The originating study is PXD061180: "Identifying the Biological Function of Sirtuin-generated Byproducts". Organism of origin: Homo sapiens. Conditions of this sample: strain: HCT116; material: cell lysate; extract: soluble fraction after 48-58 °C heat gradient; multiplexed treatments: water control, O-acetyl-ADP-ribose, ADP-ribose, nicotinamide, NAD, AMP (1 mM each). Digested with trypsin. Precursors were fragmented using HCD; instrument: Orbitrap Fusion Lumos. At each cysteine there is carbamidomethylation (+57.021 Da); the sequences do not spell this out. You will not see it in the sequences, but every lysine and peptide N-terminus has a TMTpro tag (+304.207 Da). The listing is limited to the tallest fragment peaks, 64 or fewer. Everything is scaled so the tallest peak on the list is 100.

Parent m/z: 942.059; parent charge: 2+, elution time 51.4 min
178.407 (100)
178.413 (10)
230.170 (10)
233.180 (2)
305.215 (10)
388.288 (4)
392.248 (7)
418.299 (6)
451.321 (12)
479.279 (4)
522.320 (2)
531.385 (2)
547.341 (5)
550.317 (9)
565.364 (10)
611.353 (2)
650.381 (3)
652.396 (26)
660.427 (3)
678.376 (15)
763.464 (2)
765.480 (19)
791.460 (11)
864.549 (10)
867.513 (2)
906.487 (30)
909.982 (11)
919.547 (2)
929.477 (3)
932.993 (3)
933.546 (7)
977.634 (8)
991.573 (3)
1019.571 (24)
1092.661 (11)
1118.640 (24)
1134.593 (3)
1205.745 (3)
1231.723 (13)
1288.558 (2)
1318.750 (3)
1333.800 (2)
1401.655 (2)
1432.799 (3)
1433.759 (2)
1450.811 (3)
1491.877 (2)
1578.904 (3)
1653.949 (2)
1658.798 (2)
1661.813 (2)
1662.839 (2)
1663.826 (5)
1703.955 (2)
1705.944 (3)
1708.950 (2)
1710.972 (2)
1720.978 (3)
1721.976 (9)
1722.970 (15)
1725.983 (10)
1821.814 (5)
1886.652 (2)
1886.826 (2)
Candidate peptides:
1. SSAQIDIVISNK (prob. 99%)
Molecular formula: C70[13C]14H145N17[15N]4O26; Calculated mass: 1882.1021 Da; Explained intensity: 53%; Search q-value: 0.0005; Specificity: one end was not made by the enzyme; Order not shown by the fragments: none
What each peak is: 906.49 is b6 | 652.40 is y3 | 1019.57 is b7 | 1118.64 is b8 | 765.48 is y4 | 678.38 is b4 | 1231.72 is b9 | 451.32 is y1 | 791.46 is b5 | 1092.66 is y7 | 305.22 is cleaved tag | 864.55 is y5 | 565.36 is y2 | 550.32 is b3 | 977.63 is y6 | 392.25 is b1 | 933.55 is precursor-NH3²⁺ | 479.28 is b2 | 1205.75 is y8 | 650.38 is a4 | 1318.75 is b10 | 1432.80 is b11 | 991.57 is a7 | 522.32 is a3 | 763.46 is a5 | 1491.88 is y11 | 1333.80 is y9